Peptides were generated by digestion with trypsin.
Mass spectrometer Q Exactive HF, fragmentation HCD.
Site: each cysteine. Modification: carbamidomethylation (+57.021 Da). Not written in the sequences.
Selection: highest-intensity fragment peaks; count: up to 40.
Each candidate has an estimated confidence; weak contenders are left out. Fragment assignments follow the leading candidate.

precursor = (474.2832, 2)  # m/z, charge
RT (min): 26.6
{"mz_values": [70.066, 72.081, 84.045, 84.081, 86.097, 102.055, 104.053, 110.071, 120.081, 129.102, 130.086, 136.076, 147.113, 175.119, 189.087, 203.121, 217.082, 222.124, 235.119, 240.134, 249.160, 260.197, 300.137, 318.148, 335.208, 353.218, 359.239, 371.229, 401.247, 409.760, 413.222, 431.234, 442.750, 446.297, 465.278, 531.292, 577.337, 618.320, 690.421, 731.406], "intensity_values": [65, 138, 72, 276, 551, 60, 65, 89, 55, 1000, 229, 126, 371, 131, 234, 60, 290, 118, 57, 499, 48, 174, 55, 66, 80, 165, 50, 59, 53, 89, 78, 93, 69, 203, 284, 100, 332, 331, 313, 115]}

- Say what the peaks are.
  [(72.081, "immonium V"), (84.045, "immonium E-18"), (84.081, "immonium K-17"), (86.097, "immonium L/I"), (102.055, "a1"), (104.053, "immonium M"), (129.102, "y1-18"), (130.086, "y1-17"), (147.113, "y1"), (240.134, "b2-18"), (260.197, "y2"), (300.137, "int MSV-18"), (318.148, "int MSV"), (353.218, "b3-18"), (371.229, "b3"), (401.247, "y7-17^2"), (409.760, "y7^2"), (431.234, "int IMSV"), (446.297, "y4"), (465.278, "p-18^2"), (577.337, "y5"), (690.421, "y6")]

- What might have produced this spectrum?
  EKIMSVIK [90%]